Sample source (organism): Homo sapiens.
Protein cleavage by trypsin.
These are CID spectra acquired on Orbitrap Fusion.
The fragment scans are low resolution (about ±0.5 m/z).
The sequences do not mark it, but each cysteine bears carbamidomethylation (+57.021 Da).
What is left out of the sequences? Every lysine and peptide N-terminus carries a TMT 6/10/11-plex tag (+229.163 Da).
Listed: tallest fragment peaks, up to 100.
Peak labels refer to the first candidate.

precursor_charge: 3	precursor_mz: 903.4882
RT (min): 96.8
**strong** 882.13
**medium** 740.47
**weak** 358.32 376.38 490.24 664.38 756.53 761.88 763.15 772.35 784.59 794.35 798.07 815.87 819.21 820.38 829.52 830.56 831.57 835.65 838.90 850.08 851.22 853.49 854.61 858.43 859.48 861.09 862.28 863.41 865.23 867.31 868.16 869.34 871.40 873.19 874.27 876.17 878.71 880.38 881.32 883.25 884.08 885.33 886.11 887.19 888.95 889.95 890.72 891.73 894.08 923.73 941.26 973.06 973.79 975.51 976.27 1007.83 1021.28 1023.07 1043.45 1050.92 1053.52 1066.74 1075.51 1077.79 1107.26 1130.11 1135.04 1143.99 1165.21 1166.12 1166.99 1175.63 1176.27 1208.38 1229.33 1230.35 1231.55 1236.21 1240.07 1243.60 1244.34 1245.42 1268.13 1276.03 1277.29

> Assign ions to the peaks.
- y8^2 or b14^3, 740.47
- y4, 763.15
- y9^2, 798.07
- b10^2, 867.31
- y6, 975.51
- b8, 1229.33
- b8 isotope, 1230.35

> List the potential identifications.
QHQNTM[Oxidation]EDKFIVCLNK - 0.99